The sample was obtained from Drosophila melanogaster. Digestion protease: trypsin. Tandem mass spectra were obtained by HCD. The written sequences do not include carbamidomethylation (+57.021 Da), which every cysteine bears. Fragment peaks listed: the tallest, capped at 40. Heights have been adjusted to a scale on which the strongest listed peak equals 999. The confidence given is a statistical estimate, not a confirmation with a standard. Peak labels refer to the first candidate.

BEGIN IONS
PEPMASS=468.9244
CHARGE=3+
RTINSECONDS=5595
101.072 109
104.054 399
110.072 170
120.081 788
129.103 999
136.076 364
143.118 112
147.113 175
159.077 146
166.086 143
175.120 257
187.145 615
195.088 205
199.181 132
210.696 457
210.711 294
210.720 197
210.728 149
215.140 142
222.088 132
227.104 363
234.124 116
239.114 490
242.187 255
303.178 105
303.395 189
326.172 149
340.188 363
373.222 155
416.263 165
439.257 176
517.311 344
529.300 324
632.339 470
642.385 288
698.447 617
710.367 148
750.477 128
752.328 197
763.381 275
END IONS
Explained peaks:
* 101.072 = immonium Q
* 104.054 = immonium M
* 175.120 = y1
* 303.178 = y2
* 416.263 = y3
* 517.311 = y4
* 529.300 = b5
* 632.339 = y5
* 642.385 = b6
* 763.381 = y6
Best candidate: KTDALLMDTLQR, probability 0.99
Mods: none
Chemical formula: C59H105N17O20S
Calculated mass: 1403.7442 Da
Share of listed intensity explained: 24%
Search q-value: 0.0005
Protein match: Tetraspanin (Tsp42Ed, Q7JWV7)
Protein's organism: Drosophila melanogaster